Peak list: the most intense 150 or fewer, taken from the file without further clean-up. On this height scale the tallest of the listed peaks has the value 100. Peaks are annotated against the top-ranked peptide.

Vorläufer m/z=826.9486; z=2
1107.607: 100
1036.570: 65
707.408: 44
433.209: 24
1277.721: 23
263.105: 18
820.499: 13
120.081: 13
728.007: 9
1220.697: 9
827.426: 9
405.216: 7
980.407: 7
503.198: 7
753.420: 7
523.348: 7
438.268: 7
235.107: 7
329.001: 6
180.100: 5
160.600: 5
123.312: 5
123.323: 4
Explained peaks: 120.081 imm F, 235.107 a2, 263.105 b2, 405.216 a4, 433.209 b4, 438.268 y3, 707.408 y6, 753.420 y14²⁺, 820.499 y7, 1036.570 y9, 1107.607 y10, 1220.697 y11, 1277.721 y12
Leading candidate: FDIGIASELPTAYKK
Estimated confidence: very high
Mods: none; Molecular formula: C77H121N17O23; Bond coverage: 9 of 14; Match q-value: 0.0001; Organism: Trichoplusia ni; Precursor neutral mass: 1651.883 Da

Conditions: The study covers Spodoptera frugiperda and Trichoplusia ni. Recorded for this sample: strain: High Five; material: cells; extract: tryptic peptides, high pH reversed-phase prefractionated; method: MaxQuant Andromeda peak list, HCD FTMS. Proteolysis: trypsin. Fragments with a clear isotope pattern were recalculated as singly charged ions.